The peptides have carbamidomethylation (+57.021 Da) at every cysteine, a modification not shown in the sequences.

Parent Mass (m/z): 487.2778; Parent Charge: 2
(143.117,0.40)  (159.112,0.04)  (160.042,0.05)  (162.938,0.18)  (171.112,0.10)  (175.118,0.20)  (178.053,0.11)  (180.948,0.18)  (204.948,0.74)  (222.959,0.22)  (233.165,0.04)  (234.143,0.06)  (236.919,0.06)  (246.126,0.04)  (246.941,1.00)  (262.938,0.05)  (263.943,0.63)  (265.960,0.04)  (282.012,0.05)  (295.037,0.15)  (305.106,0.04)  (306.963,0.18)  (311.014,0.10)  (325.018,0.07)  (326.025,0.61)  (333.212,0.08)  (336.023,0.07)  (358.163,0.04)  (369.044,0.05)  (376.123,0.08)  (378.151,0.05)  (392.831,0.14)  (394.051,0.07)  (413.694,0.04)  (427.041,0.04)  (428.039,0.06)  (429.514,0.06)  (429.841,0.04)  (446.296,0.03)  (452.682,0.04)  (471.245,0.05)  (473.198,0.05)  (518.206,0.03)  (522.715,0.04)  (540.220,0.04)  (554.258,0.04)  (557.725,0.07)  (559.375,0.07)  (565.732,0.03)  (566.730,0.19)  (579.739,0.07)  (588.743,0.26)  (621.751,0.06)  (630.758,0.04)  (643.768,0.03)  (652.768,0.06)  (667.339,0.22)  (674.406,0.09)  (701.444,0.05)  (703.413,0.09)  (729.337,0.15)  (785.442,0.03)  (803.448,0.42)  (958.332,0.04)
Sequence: GIEDIIVSK (0.90)
Matched intensity: 15%; Bond coverage: 6 of 8; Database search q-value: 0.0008; Observed mass: 972.541 Da; Residues whose order the peaks leave open: G1-I2, S8-K9
Peak labels:
- 803.448: y7
- 143.117: a2
- 171.112: b2
- 674.406: y6
- 333.212: y3
- 559.375: y5
- 234.143: y2
- 446.296: y4
- 785.442: y7-H2O

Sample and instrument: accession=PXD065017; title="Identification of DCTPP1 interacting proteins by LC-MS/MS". The origin of the sample is Homo sapiens. The sample: strain: HTR-8/SVneo; material: cell lysate; treatment: anti-HA immunoprecipitation; extract: anti-HA immunoprecipitate, in-gel tryptic digest. Proteins were subjected to digestion with trypsin. Instrument: Orbitrap Eclipse. Charge deconvolution was applied to those fragments whose charge was readable.